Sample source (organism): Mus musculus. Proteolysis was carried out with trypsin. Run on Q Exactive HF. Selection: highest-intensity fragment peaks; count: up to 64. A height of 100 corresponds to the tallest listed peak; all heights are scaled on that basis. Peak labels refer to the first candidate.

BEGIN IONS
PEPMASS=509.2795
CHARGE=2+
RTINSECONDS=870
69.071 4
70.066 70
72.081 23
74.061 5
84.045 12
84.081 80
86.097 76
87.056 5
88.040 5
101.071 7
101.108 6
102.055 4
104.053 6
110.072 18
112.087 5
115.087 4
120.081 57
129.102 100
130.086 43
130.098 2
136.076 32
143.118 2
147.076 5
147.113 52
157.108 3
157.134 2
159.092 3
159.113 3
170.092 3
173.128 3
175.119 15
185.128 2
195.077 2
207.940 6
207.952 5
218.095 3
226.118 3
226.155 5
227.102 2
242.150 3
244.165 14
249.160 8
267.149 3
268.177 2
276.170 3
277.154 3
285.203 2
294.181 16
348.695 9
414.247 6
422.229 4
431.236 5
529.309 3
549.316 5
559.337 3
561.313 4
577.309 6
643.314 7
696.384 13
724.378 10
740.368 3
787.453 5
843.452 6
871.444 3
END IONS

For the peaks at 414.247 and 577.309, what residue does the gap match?
The difference is 163.062, which corresponds to tyrosine (Y), residue mass 163.063.

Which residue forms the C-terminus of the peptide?
That is lysine (K).

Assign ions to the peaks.
ion	m/z
imm E-18	84.045
imm K-17	84.081
imm K	101.108
imm E	102.055
imm R-17	112.087
imm F	120.081
y1-18	129.102
y1-17	130.086
imm Y	136.076
y1	147.113
b2-17	268.177
y2-18	276.170
y2-17	277.154
b2	285.203
y2	294.181
b3	414.247
a4	549.316
b4	577.309
a5	696.384
b5	724.378
a6	843.452
b6	871.444

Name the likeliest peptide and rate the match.
1) RKEYFFK | 0.99

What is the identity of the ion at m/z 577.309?
The peak at m/z 577.309 is assigned to b4, which represents the first 4 residues (RKEY), charge 1+.

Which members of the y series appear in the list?
y1 and y2.